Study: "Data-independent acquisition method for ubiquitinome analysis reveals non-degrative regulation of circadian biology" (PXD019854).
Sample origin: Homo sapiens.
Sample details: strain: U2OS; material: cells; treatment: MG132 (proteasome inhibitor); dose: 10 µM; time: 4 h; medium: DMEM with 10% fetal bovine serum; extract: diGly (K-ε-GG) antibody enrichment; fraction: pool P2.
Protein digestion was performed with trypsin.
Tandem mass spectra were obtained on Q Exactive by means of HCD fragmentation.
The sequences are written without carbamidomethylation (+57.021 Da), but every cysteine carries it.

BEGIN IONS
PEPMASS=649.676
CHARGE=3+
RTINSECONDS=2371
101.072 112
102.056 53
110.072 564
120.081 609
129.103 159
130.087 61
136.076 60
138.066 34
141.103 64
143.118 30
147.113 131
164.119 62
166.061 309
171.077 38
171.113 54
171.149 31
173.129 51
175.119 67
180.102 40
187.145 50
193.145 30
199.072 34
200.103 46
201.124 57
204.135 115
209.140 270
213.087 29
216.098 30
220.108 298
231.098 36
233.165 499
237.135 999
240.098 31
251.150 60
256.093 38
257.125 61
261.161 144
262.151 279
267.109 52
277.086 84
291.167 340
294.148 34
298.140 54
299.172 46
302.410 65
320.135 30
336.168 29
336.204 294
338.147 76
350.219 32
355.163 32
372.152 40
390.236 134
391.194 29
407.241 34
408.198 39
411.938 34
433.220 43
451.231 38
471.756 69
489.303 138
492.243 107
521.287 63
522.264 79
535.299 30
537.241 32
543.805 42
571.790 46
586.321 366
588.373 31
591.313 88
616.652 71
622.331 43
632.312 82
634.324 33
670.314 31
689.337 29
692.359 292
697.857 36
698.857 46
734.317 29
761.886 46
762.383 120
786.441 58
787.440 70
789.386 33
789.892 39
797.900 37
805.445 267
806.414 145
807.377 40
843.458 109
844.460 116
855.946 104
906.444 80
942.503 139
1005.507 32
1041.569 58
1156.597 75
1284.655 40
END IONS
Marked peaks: imm Q = 101.072; imm E = 102.056; imm H = 110.072; internal VA-CO = 143.118; internal VA = 171.113; internal TV-CO = 173.129; y1 = 175.119; internal AQ = 200.103; internal TV = 201.124; a2 = 209.140; internal TE-H2O = 213.087; internal TE = 231.098; b2 = 237.135; internal HL = 251.150; internal QQ = 257.125; y2 = 262.151; internal VAQ = 299.172; b3 = 336.204; internal VHL = 350.219; internal QQD = 372.152; y3 = 391.194; b4 = 407.241; y8^2 = 471.756; y4 = 492.243; y9^2 = 521.287; b5 = 535.299; b10^2 = 571.790; y5 = 591.313; y16^3 = 616.652; y11-NH3^2 = 634.324; y6 = 692.359; y12-H2O^2 = 697.857; y13-H2O^2 = 761.886; y13-NH3^2 = 762.383; y7-H2O = 787.440; y14-NH3^2 = 797.900; y7 = 805.445; y14^2 = 806.414; y15^2 = 855.946; b8 = 906.444; y8 = 942.503; b9 = 1005.507; y9 = 1041.569; y10 = 1156.597; y11 = 1284.655
Assignment: VHVAQQQDVHLTVTESR (99%)
From protein: E3 ubiquitin-protein ligase TM129 (TMEM129, A0AVI4)